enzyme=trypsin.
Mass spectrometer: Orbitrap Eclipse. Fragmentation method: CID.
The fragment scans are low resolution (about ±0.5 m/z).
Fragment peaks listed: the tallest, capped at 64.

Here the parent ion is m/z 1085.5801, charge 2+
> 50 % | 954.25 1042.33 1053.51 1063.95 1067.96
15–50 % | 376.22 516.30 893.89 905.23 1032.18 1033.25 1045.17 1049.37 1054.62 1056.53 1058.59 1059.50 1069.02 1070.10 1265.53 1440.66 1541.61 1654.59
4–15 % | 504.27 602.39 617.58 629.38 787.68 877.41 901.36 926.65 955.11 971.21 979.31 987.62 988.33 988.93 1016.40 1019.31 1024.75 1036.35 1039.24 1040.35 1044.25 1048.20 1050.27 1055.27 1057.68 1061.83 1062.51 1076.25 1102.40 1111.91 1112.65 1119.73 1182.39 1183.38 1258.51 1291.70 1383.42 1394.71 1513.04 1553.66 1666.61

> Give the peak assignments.
y1 = 376.22, y2 = 504.27, y5 = 787.68, y6 = 901.36, y7 = 988.33, y8 = 1102.40, y9 = 1265.53, y10 = 1394.71, y11 = 1541.61, y12 = 1654.59, b3 = 516.30, b4 = 629.38, b6 = 905.23, b8 = 1182.39, b10 = 1383.42, b11 = 1440.66, b12 = 1553.66, b13 = 1666.61, a6 = 877.41, b8 iso1 = 1183.38

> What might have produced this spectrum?
[TMT6plex]-GNDIFEYNSNGLLQK[TMT6plex] [high]

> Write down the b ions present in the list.
b3, b4, b6, b8, b10, b11, b12 and b13.

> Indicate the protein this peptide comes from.
Teneurin-1 (Tenm1, Q9WTS4), residues 2228 to 2242.